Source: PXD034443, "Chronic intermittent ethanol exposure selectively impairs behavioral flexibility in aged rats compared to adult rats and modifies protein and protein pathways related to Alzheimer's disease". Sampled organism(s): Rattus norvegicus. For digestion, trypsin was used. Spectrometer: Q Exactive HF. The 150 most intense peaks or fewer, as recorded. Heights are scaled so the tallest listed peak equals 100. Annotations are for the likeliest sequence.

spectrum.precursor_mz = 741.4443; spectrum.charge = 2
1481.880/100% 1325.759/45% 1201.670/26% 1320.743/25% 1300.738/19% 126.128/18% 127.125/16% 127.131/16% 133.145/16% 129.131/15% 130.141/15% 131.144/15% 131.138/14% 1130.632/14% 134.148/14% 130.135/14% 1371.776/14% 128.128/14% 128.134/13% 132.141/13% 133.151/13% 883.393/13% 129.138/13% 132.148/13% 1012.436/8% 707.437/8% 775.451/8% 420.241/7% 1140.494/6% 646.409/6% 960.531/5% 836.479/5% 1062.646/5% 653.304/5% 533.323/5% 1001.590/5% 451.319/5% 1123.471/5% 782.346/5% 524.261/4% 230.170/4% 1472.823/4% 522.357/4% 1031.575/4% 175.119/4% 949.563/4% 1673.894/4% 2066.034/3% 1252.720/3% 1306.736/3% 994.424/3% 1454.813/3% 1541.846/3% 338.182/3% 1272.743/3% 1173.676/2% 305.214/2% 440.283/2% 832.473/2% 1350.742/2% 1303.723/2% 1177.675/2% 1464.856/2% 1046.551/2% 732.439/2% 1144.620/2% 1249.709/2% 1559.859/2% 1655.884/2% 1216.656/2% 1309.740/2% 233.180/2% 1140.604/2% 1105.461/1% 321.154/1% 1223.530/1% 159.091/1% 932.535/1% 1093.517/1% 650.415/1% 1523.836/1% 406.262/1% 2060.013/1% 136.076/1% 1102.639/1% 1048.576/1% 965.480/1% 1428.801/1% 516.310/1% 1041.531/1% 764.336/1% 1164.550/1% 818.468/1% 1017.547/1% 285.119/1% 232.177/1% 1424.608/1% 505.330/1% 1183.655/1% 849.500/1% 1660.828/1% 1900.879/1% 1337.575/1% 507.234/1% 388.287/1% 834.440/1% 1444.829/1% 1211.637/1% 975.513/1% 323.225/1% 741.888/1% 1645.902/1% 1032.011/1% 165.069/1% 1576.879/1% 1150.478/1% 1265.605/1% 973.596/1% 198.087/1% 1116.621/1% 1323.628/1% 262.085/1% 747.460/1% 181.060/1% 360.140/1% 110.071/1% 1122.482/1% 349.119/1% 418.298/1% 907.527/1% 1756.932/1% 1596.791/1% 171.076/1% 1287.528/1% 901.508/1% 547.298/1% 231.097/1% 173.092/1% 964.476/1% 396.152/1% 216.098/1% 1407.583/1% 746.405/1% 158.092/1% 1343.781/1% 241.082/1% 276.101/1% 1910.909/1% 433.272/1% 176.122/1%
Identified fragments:
- prec, 1481.880
- reporter ion, 126.128
- reporter ion, 127.125
- reporter ion, 127.131
- reporter ion, 133.145
- reporter ion, 129.131
- reporter ion, 130.141
- reporter ion, 131.144
- reporter ion, 131.138
- reporter ion, 134.148
- reporter ion, 130.135
- reporter ion, 128.128
- reporter ion, 128.134
- reporter ion, 132.141
- reporter ion, 133.151
- reporter ion, 129.138
- reporter ion, 132.148
- y4, 707.437
- b4, 775.451
- b1, 420.241
- b3, 646.409
- b6, 960.531
- y5, 836.479
- y7, 1062.646
- b2, 533.323
- y1, 451.319
- y2, 522.357
- b7, 1031.575
- y6, 949.563
- whole tag, 305.214
- b5, 832.473
- prec-18^2, 732.439
- y6-17, 932.535
- y3, 650.415
- y5-18, 818.468
- a2, 505.330
- a4, 747.460
Peptide matches: {"[TMTpro]-DLLEGQAK[TMTpro]": "almost certain, 99%"}
Chemical formula: C53[13C]14H114N12[15N]4O20 | Theoretical neutral mass: 1480.8746 Da | Mass error: -0.4 ppm | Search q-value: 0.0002 | Protein: Mitochondrial import inner membrane translocase subunit TIM14 (Dnajc19, A0A8I6A7G6) | Location: 167-174